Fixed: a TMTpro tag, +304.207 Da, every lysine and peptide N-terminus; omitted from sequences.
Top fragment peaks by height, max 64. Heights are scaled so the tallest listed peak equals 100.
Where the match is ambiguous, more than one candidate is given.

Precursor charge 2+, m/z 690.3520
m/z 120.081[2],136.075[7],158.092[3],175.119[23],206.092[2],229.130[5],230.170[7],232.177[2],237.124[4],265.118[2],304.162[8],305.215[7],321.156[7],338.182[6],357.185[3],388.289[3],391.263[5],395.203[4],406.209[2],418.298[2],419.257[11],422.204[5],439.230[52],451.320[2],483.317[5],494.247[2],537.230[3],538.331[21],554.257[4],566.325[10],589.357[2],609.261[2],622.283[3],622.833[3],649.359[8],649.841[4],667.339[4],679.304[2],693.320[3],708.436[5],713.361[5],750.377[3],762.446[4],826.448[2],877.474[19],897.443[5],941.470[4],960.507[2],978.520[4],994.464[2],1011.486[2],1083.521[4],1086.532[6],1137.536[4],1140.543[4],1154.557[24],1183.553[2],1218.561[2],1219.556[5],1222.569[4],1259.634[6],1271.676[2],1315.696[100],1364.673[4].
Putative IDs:
* NFM[Oxidation]IDTYR, 99%
Explained intensity: 47%; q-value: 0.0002; Measured neutral mass: 1378.689 Da; Stretches of unproven order: none
Fragment annotation: 120.08 (Imm-F) | 136.08 (Imm-Y) | 158.09 (y1-NH3) | 175.12 (y1) | 305.22 (intact tag) | 321.16 (y2-NH3) | 338.18 (y2) | 391.26 (a1) | 419.26 (b1) | 422.20 (y3-NH3) | 439.23 (y3) | 537.23 (y4-NH3) | 538.33 (a2) | 554.26 (y4) | 566.33 (b2) | 649.36 (b3-CH4SO) | 667.34 (y5) | 713.36 (b3) | 750.38 (y6-CH4SO) | 762.45 (b4-CH4SO) | 826.45 (b4) | 877.47 (b5-CH4SO) | 897.44 (y7-CH4SO) | 941.47 (b5) | 978.52 (b6-CH4SO)

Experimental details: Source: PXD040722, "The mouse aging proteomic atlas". The sample was obtained from Mus musculus. Sample details: strain: C57BL/6J; genotype: wild type; mixed in run: ages 6, 15, 24 and 30 months. The protein sample was treated with trypsin for digestion. Note that the instrument was Orbitrap Fusion Lumos.